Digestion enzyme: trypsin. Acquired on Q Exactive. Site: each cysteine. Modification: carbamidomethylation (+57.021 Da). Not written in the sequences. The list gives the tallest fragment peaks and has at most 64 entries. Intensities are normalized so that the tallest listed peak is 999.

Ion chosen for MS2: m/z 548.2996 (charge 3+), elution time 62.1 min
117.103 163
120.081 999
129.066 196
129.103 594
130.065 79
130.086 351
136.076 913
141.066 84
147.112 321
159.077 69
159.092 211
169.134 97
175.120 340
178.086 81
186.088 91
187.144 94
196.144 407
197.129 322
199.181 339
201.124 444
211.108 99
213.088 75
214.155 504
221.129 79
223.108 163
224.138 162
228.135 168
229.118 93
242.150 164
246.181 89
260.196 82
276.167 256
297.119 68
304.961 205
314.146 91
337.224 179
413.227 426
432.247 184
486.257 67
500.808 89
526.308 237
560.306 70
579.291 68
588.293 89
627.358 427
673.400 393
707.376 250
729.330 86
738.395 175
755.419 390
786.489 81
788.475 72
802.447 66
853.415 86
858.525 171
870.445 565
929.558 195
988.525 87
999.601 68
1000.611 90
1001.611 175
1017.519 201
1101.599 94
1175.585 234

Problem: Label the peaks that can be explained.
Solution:
120.081  imm F
175.120  y1
214.155  a2
224.138  b2-H2O
242.150  b2
276.167  y2
337.224  b3-H2O
413.227  y3
526.308  y4
579.291  y10-H2O 2+
588.293  y10 2+
627.358  y5
738.395  y6-NH3
755.419  y6
853.415  y7-NH3
870.445  y7
1017.519  y8
1175.585  y10

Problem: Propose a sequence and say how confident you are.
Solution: QILLGTFDQTIHTR (prob. 99%)
Likely co-fragmented peptide: DIKEMSTEFQDAVK, charge 3, m/z 547.60; its peaks: y1 147.112, b2 229.118, y2 246.181, y4 432.247, b4 486.257, y5 560.306, y6 707.376